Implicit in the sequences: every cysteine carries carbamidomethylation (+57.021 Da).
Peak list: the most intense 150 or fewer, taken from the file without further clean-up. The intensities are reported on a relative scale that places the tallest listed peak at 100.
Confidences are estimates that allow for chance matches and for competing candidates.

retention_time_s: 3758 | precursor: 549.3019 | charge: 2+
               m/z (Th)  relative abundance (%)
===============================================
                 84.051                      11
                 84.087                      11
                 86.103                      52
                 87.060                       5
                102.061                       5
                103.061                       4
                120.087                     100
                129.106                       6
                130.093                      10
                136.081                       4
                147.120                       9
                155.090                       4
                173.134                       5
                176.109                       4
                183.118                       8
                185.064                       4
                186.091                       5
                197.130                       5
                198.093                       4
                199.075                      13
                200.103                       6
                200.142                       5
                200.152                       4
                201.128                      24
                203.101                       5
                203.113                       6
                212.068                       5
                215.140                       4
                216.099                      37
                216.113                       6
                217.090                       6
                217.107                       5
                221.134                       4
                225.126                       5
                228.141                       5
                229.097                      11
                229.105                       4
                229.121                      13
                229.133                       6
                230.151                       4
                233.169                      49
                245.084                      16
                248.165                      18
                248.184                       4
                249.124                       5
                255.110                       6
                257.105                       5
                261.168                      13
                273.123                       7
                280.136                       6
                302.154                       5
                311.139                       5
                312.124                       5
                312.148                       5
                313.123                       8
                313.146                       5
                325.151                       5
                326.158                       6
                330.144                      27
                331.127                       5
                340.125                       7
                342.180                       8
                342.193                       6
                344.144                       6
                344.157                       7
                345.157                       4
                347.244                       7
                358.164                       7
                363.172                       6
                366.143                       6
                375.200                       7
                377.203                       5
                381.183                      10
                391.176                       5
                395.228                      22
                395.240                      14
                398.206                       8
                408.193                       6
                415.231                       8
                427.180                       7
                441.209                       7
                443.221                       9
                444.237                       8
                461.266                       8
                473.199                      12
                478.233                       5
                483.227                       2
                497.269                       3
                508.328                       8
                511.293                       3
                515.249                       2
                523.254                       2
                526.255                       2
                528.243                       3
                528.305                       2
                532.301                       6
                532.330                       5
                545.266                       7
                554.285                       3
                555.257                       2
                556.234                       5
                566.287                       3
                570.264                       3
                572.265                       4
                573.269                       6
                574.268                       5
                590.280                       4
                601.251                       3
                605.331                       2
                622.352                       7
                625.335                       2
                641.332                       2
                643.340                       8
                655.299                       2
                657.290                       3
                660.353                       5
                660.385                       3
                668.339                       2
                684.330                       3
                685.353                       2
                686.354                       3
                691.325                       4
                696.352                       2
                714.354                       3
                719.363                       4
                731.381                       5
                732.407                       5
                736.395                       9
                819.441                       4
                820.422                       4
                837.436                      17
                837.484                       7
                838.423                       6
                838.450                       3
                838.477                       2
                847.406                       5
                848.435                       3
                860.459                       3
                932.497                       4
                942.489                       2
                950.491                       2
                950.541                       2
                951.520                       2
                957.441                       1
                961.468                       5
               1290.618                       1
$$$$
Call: FLTNNIFTK, 99%
Modifications: none | Mass error: -2.2 ppm | Share of listed intensity explained: 18% | Cleavages seen: 8 of 8 | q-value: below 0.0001 | Source protein: Homoserine kinase (thrB, O25690) | Protein positions: 51-59 | Precursor neutral mass: 1096.589 Da | Residues whose order the peaks leave open: none
What each peak is:
230.151  y2-H2O
233.169  a2
248.165  y2
261.168  b2
377.203  y3-H2O
395.228  y3
508.328  y4
572.265  b5-H2O
573.269  b5-NH3
590.280  b5
605.331  y5-NH3
622.352  y5
685.353  b6-H2O
686.354  b6-NH3
719.363  y6-NH3
736.395  y6
819.441  y7-H2O
820.422  y7-NH3
837.436  y7
838.450  y7 13C
932.497  y8-H2O
950.541  y8
951.520  b8

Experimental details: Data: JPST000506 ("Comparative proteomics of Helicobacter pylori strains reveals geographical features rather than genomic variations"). Sample details: organism: Helicobacter pylori. The proteins were cleaved with trypsin.